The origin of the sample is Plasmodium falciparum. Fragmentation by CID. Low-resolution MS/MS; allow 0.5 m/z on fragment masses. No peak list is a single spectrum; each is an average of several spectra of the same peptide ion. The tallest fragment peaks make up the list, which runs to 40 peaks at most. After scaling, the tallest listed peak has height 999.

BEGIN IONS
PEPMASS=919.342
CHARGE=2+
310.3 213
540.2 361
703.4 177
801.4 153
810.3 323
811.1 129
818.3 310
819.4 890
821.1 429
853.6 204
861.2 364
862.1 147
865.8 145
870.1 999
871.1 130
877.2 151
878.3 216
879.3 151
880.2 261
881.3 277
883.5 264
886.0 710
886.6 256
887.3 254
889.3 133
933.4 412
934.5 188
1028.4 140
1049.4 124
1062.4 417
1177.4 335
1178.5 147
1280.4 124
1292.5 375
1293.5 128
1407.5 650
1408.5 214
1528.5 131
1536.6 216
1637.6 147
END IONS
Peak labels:
| m/z | ion |
|---|---|
| 310.3 | y2+ +YK |
| 540.2 | y4+ +TE |
| 703.4 | y5+ +Y |
| 818.3 | y6+ +D |
| 933.4 | y7+ +D |
| 1062.4 | y8+ +E |
| 1177.4 | y9+ +D |
| 1292.5 | y10+ +D |
| 1407.5 | y11+ +D |
| 1536.6 | y12+ +E |
| 1637.6 | y13+ +T |
| 819.4 | y13++ |
| 1528.5 | b13+ |
| 801.4 | y6-NH3+ |
| 810.3 | y13-H2O++ |
| 887.3 | b8-H2O+ |
| 1280.4 | b11-H2O+ |
| 934.5 | y7+ isotope |
| 1178.5 | y9+ isotope |
| 1293.5 | y10+ isotope |
| 1408.5 | y11+ isotope |
Assignment: AETEDDDEDDYTEYK
Confidence: firm
PTMs: none
Calculated mass: 1836.6697 Da
Explained intensity: 54%
Bond coverage: 11 of 14
Protein: Serine-repeat antigen protein 5 (SERA5, Q9TY95)
Residues whose order the peaks leave open: A1-E2, T12-E13, Y14-K15